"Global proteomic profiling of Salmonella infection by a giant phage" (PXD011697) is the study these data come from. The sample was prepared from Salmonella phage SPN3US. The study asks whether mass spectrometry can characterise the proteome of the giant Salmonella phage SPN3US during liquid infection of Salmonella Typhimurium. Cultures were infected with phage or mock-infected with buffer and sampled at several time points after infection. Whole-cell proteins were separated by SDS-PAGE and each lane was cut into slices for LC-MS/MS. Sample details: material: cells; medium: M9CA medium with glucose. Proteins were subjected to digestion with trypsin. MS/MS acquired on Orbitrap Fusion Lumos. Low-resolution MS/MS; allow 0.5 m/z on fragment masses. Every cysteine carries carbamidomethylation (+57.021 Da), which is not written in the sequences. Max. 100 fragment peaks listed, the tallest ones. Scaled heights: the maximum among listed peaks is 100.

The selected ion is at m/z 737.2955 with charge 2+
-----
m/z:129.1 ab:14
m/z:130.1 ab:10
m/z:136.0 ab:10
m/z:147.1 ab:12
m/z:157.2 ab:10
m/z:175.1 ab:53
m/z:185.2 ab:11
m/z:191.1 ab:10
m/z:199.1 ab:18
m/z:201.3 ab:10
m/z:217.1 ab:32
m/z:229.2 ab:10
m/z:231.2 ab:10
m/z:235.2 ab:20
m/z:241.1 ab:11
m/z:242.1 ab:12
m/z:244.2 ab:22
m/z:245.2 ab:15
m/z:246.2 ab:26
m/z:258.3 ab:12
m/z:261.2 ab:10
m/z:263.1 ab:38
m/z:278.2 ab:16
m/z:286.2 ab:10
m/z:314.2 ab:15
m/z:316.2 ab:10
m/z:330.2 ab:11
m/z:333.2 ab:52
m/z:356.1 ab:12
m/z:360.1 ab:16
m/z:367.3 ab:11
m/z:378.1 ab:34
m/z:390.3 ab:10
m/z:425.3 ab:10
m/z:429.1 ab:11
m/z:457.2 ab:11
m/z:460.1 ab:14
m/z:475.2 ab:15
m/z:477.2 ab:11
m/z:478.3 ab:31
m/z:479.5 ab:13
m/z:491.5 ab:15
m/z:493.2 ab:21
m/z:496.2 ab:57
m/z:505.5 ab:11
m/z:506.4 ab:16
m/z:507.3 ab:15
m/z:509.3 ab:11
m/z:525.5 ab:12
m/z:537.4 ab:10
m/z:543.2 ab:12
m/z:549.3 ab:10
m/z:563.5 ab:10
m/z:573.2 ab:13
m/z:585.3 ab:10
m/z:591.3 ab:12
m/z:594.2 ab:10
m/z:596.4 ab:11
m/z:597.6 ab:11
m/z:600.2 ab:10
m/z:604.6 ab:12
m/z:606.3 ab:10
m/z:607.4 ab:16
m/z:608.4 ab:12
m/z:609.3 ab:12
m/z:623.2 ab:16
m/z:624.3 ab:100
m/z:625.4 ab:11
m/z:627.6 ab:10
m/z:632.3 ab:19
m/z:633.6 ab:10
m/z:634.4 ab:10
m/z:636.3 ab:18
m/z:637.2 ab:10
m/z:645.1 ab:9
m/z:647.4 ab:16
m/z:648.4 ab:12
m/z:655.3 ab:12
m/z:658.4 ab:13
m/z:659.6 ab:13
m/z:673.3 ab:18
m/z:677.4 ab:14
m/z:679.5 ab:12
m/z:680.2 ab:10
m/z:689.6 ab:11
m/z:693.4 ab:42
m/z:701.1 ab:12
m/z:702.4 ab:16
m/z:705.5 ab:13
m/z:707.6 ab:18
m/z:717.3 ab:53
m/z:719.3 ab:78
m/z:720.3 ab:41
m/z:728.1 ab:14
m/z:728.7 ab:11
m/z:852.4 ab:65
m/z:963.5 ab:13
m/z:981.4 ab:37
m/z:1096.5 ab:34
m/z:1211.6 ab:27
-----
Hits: {"M(ox)DDDEDIQYSAR": "99%"}
Mods: oxidation on M1
Elemental formula: C58H88N16O27S
Precursor mass error: +2.6 ppm
Share of listed intensity explained: 36%
Backbone bonds with an ion: 9 of 11
Ions assigned: Y immonium = 136.0 | y1 = 175.1 | y2-NH3 = 229.2 | y2 = 246.2 | b2 = 263.1 | y3 = 333.2 | b3-H2O = 360.1 | b3 = 378.1 | b4-H2O = 475.2 | y4-H2O = 478.3 | b4 = 493.2 | y4 = 496.2 | a5 = 594.2 | y10++ or y5-H2O = 606.3 | y5 = 624.3 | y5 13C = 625.4 | y7 = 852.4 | y8-H2O = 963.5 | y8 = 981.4 | y9 = 1096.5 | y10 = 1211.6